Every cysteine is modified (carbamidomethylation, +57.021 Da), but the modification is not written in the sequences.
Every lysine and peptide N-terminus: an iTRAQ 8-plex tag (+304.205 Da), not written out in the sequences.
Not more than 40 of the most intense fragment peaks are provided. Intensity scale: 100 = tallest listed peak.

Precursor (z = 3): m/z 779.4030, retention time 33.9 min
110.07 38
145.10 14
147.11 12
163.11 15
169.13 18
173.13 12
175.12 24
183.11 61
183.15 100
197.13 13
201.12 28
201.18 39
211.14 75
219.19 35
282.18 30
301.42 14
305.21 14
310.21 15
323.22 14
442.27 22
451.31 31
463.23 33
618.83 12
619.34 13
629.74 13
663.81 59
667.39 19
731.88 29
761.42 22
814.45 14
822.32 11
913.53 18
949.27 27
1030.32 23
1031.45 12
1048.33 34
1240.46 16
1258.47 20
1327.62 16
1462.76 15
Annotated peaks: 305.21 = tag ion; 451.31 = y1; 463.23 = b5++; 618.83 = y8-NH3++; 663.81 = b9++; 667.39 = y3; 814.45 = y4; 913.53 = y5
Peptide: RDFSDASQDPVFSEK - 0.90
Theoretical neutral mass: 2335.1906 Da; Backbone bonds with an ion: 6 of 14; Source protein: aconitate hydratase (C7M84_008643, A0A3R7P1M2); Organism: Penaeus vannamei; Observed mass: 2335.187 Da; Specificity: one end was not made by the enzyme

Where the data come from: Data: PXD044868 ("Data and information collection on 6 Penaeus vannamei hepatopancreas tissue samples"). Species sampled: Penaeus vannamei. Experimental condition: material: hepatopancreas; treatment: white spot syndrome virus infection; time: 12 h post infection. Enzyme: trypsin. Mass spectrometer used: Q Exactive HF.